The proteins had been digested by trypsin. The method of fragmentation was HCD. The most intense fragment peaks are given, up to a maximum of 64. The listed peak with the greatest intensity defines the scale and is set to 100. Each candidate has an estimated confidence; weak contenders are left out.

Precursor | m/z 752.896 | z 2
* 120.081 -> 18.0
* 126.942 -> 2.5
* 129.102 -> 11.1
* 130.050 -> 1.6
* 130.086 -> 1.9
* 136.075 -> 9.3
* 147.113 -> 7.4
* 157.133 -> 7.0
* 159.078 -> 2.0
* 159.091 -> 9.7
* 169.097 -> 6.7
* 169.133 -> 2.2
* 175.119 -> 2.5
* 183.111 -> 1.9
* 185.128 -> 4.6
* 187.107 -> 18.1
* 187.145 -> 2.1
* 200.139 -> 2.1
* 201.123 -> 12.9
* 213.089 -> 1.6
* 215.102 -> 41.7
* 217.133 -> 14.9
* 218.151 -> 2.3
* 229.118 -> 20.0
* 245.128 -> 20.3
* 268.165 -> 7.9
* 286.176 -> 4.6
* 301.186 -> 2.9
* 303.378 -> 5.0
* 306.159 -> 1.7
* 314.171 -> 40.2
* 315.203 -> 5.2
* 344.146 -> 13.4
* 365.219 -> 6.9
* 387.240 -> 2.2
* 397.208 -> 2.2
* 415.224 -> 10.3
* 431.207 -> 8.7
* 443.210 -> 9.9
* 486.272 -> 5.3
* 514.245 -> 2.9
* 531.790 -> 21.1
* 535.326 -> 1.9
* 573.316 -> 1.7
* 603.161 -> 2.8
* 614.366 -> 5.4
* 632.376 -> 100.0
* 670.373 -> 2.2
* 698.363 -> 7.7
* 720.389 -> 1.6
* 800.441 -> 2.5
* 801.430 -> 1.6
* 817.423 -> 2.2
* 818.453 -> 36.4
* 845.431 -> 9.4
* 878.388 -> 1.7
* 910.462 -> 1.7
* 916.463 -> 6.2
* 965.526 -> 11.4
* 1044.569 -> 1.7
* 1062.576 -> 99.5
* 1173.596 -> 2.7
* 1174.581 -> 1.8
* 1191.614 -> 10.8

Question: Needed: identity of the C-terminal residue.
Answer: K, lysine.

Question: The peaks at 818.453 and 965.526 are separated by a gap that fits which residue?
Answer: A residue mass of 147.068, that of phenylalanine (F), matches the observed gap of 147.073.

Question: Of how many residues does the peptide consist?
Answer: The peptide has 13 residues.

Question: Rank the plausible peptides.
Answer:
#1 VDVEPFWPGLFAK - confident

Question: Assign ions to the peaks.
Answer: 147.113: y1 | 218.151: y2 | 365.219: y3 | 535.326: y5 | 632.376: y6 | 818.453: y7 | 965.526: y8 | 1062.576: y9 | 531.790: y9 2+ | 1191.614: y10 | 215.102: b2 | 314.171: b3 | 443.210: b4 | 129.102: y1-H2O | 130.086: y1-NH3 | 200.139: y2-H2O | 201.123: y2-NH3 | 801.430: y7-NH3 | 1173.596: y10-H2O | 1174.581: y10-NH3 | 187.107: a2 | 286.176: a3 | 217.133: int(PF-CO) | 229.118: int(VE) | 245.128: int(PF) | 268.165: int(PGL) | 344.146: int(DVE) | 431.207: int(PFW) | 486.272: int(PGLFA) | 698.363: int(PFWPGL) | 120.081: F immonium | 159.091: W immonium

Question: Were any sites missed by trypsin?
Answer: No.